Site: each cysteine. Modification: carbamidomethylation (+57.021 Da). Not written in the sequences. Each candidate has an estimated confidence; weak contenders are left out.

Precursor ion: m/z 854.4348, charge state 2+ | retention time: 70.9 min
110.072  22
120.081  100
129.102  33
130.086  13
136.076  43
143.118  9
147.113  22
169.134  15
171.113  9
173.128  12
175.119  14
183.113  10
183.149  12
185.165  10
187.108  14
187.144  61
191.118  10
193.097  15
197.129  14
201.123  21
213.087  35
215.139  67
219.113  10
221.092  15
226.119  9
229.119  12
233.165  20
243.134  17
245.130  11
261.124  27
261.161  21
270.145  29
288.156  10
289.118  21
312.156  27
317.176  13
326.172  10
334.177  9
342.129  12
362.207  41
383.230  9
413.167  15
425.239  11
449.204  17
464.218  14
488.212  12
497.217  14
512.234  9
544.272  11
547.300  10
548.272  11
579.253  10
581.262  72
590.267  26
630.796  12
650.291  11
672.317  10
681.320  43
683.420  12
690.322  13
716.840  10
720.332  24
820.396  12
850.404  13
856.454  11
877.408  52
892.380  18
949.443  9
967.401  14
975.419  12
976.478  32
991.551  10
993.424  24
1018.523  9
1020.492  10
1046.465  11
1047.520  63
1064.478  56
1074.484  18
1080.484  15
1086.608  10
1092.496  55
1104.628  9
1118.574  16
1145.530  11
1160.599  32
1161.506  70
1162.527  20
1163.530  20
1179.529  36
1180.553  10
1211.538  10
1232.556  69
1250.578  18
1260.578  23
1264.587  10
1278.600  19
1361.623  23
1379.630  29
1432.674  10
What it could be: {"GYLDVIAVGDQLGEMK": 0.99}
Modified residues: none
Calculated monoisotopic mass: 1706.8549 Da
Precursor mass error: +0.1 ppm
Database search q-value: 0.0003
Measured neutral mass: 1706.855 Da
Fragment matches:
129.102: y1-H2O
130.086: y1-NH3
136.076: imm Y
147.113: y1
193.097: a2
221.092: b2
261.124: y2-NH3
334.177: b3
449.204: b4
464.218: y4
548.272: b5
877.408: y8
976.478: y9
1047.520: y10
1160.599: y11

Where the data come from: Protease for the digest: trypsin. Mass spectrometer: Orbitrap Exploris 480.